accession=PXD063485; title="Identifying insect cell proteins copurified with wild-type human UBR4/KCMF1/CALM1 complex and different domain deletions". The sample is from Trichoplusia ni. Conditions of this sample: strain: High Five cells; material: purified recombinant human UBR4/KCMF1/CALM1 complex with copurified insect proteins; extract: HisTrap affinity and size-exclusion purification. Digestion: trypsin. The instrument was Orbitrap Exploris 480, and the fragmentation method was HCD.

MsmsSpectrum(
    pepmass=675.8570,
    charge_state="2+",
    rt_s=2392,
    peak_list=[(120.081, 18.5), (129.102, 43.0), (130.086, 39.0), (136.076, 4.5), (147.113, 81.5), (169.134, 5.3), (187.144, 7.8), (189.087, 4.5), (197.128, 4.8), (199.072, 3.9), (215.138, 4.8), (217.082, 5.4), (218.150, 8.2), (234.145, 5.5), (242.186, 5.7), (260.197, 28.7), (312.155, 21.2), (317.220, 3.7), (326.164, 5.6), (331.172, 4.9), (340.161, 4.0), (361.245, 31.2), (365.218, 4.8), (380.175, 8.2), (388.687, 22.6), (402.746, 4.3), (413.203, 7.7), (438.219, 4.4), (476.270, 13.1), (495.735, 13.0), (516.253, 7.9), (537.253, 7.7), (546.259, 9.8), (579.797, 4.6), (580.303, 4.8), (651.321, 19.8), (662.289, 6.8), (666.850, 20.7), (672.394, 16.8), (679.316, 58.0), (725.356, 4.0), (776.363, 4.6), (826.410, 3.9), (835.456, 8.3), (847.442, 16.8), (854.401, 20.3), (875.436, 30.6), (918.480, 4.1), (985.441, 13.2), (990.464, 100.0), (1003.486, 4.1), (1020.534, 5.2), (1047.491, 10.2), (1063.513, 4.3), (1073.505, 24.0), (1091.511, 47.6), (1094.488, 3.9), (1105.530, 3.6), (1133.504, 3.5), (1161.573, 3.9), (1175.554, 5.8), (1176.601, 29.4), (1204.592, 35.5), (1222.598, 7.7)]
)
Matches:
- SSRANYPVDTLK, firm, 99%
PTMs: none; Elemental formula: C58H95N17O20; Calculated mass: 1349.6939 Da; Cleavages seen: 8 of 11; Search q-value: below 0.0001; Source protein: Eukaryotic translation initiation factor 4 gamma 3 isoform X1 (LOC113495640, A0A7E5VPR5); Protein's organism: Trichoplusia ni; Observed mass: 1349.699 Da
Ion assignments: {"y_1-H2O": 129.102, "y_1-NH3": 130.086, "Y immonium": 136.076, "y_1": 147.113, "int(PV-CO)": 169.134, "int(TL-CO)": 187.144, "int(DT-CO)": 189.087, "int(PV)": 197.128, "int(DT-H2O)": 199.072, "int(TL)": 215.138, "int(DT)": 217.082, "y_2-H2O": 242.186, "y_2": 260.197, "int(PVD)": 312.155, "b_3": 331.172, "b_6²⁺": 340.161, "y_3": 361.245, "b_7-NH3²⁺": 380.175, "b_7²⁺": 388.687, "int(PVDT)": 413.203, "b_8²⁺": 438.219, "y_4": 476.270, "b_9²⁺": 495.735, "b_5": 516.253, "b_10-H2O²⁺": 537.253, "b_10²⁺": 546.259, "y_10-NH3²⁺": 580.303, "a_6": 651.321, "b_6-NH3": 662.289, "prec-H2O²⁺": 666.850, "y_6": 672.394, "b_6": 679.316, "b_7": 776.363, "y_7": 835.456, "a_8": 847.442, "b_8": 875.436, "b_9": 990.464, "y_9": 1020.534, "a_10": 1063.513, "b_10-H2O": 1073.505, "b_10": 1091.511, "a_11": 1176.601, "b_11": 1204.592}